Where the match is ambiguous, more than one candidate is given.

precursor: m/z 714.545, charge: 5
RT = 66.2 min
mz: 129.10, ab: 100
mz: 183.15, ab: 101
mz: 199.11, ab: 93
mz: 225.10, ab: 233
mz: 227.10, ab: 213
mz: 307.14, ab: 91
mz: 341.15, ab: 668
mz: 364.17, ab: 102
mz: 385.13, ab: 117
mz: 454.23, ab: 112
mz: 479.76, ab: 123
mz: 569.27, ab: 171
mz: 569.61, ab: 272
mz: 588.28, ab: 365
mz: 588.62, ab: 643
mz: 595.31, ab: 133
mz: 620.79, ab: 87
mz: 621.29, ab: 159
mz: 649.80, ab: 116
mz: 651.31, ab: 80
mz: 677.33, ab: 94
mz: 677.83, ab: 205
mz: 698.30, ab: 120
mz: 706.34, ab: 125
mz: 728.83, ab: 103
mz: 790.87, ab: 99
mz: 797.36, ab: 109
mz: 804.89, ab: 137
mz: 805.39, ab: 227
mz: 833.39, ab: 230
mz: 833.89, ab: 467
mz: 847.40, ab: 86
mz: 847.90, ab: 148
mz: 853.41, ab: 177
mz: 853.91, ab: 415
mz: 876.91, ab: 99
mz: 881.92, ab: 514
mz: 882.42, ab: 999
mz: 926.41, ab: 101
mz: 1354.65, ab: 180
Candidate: SHC(+57.02)IAEVEKDAIPENLPPLTADFAED(+57.02)KDVC(+57.02)K
Match confidence: 10%
Not ruled out: SHC(+57.02)IAEVEKDAIPENLPPLTADFAEDKD(+57.02)VC(+57.02)K (confidence 10%); SHC(+57.02)IAEVEKDAIPENLPPLTADFAE(+57.02)DKDVC(+57.02)K (confidence 10%); SHC(+57.02)IAEVEKDAIPENLPPLTAD(+57.02)FAEDKDVC(+57.02)K (confidence 10%); other (confidence 60%)
Neutral mass: 3567.689 Da
Peak annotations under the best match: 307.14 y2, 833.39 y14^2, 881.92 y15^2, 588.28 y15^3, 225.10 b2, 385.13 b3, 698.30 b6, 797.36 b7, 926.41 b8, 620.79 b11^2, 677.33 b12^2, 847.40 b15^2, 129.10 y1-H2O, 341.15 int(PEN), 454.23 int(IPEN), 595.31 int(PPLTAD), 588.62 y15^3 13C, 847.90 b15^2 13C, 882.42 y15^2 13C

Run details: Material from Mus musculus was analysed. Experimental condition: material: keratinocytes; genotype: Cre-inducible TurboID-MAP3K1 transgenic. The digestion used trypsin. Instrument: Orbitrap Eclipse, HCD.